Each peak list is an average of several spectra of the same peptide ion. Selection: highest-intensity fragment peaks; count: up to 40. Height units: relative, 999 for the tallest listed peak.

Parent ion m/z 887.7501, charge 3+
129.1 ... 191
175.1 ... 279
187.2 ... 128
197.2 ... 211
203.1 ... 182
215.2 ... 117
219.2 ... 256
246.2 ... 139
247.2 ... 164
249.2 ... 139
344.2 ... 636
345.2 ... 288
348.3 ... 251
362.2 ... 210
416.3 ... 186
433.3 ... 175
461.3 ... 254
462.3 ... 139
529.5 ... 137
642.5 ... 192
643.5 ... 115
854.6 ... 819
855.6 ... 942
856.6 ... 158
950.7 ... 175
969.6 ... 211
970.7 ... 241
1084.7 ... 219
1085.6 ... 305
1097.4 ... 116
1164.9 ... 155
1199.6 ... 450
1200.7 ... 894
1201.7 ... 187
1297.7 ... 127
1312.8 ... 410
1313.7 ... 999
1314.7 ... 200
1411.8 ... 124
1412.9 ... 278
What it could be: {"AMMAELDAPLHALGFEM(+15.99)EELSPSR": 0.90}
PTMs: oxidation on M17 | Monoisotopic mass: 2660.2284 Da | Bond coverage: 6 of 23
Fragment ions: 175.1 -> y1+; 1297.7 -> y11+; 950.7 -> y17++; 1164.9 -> y21++; 203.1 -> b2+; 1200.7 -> b22++

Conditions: Sample species: Zea mays. These are HCD spectra. Fragment m/z values are accurate only to about 0.5.